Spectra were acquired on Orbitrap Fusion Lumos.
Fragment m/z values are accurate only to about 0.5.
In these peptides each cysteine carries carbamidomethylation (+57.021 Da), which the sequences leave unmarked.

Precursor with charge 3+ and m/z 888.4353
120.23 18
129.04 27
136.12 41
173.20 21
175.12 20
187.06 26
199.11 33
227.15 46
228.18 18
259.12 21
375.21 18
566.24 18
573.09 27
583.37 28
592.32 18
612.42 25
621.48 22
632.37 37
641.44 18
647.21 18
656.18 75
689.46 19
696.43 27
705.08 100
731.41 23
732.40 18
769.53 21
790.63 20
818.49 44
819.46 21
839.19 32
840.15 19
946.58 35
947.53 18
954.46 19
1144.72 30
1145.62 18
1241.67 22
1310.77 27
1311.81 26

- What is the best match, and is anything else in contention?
  ILLENLGEASSQPS(ph)PTQSVQETVR
Confidence: 90%
Other possibilities: none

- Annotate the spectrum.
  y1 = 175.12, y3 = 375.21, y5 = 632.37, y6 = 731.41, y7 = 818.49, y8 = 946.58, y10 = 1144.72, y10++ = 573.09, y12++ = 705.08, b2 = 227.15, b5 = 583.37, b6 = 696.43, y12-H3PO4 = 1310.77, a2 = 199.11, y12-H3PO4++ or y11++ = 656.18, y7 M+1 = 819.46, y8 M+1 = 947.53, y10 M+1 = 1145.62, y12-H3PO4 M+1 = 1311.81

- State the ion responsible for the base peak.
  The signal at m/z 705.08 corresponds to y12++, namely the last 12 residues (PSPTQSVQETVR), charge 2+.

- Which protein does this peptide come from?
  Intermembrane lipid transfer protein VPS13C (VPS13C, Q709C8), residues 1881 to 1904.

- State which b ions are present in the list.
  b2, b5 and b6.

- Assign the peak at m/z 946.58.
  For m/z 946.58, the assignment is y8: the last 8 residues (QSVQETVR), charge 1+.